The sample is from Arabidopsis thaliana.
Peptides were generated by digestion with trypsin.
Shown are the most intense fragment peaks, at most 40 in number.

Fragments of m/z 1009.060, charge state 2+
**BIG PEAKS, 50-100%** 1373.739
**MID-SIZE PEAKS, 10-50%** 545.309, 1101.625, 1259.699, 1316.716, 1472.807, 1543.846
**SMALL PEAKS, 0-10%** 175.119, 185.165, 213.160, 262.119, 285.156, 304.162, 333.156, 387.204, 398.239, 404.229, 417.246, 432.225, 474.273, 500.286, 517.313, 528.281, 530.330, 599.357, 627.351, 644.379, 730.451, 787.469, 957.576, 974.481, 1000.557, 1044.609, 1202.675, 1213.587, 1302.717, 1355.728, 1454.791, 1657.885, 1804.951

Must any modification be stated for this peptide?
None to report.

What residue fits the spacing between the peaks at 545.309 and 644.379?
The separation is 99.070, consistent with valine (V) at residue mass 99.068.

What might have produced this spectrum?
  LVFNAVGGGTGSGLGSLLLER [99%]

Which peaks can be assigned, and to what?
- y1, 175.119
- a2, 185.165
- b2, 213.160
- internal-FN, 262.119
- internal-NAV, 285.156
- y2, 304.162
- internal-FNA, 333.156
- y3, 417.246
- internal-VFNA, 432.225
- b4, 474.273
- a5, 517.313
- b5-17, 528.281
- y4, 530.330
- b5, 545.309
- b6-17, 627.351
- b6, 644.379
- y6, 730.451
- y7, 787.469
- y9, 957.576
- y10, 1044.609
- y11, 1101.625
- y12, 1202.675
- y13, 1259.699
- y14, 1316.716
- y15-18, 1355.728
- y15, 1373.739
- y16-18, 1454.791
- y16, 1472.807
- y17, 1543.846
- y18, 1657.885
- y19, 1804.951

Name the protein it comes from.
Tubulin alpha-2 chain (TUBA2, B9DGT7), residues 136 to 156; number of other genes with the same peptide: 7.

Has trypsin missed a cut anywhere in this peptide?
Zero.

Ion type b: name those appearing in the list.
b2, b4, b5 and b6.